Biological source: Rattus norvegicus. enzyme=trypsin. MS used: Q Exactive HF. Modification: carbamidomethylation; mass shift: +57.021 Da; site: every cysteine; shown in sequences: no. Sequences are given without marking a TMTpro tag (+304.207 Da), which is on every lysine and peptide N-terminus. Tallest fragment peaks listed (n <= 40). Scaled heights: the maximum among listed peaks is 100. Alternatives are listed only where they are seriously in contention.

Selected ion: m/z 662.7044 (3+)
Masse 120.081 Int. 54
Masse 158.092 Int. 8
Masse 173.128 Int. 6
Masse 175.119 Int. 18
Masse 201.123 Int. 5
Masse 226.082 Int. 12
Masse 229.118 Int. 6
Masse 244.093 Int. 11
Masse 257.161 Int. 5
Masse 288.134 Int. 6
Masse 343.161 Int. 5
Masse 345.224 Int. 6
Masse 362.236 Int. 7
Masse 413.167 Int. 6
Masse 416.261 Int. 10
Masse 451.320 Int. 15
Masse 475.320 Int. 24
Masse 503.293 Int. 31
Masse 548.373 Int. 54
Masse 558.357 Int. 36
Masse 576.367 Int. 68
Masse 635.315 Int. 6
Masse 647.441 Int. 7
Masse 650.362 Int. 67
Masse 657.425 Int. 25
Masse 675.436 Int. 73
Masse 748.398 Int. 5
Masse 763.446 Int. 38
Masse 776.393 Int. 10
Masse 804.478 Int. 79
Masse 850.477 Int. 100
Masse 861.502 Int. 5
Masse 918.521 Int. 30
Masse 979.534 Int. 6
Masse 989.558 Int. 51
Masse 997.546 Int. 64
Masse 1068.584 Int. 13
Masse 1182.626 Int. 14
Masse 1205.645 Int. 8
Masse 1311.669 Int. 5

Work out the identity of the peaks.
120.08 immonium F | 158.09 y1-NH3 | 173.13 int TV-CO | 175.12 y1 | 201.12 int TV | 226.08 int EN-H2O | 229.12 int VE | 244.09 int EN | 257.16 y2-NH3 | 343.16 int VEN | 345.22 y3 | 362.24 b1 | 416.26 y4 | 475.32 b2 | 503.29 y5 | 548.37 a3 | 558.36 b3-H2O | 576.37 b3 | 647.44 a4 | 650.36 y6 | 657.43 b4-H2O | 675.44 b4 | 763.45 y7 | 804.48 b5 | 850.48 y8 | 918.52 b6 | 979.53 y9-H2O | 989.56 b7 | 997.55 y9 | 1068.58 y10 | 1182.63 y11 | 1205.65 b9-H2O | 1311.67 y12

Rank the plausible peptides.
GITVENAFSLFSAAVR
Chance of being right: 0.99

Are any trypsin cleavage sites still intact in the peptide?
Zero missed sites.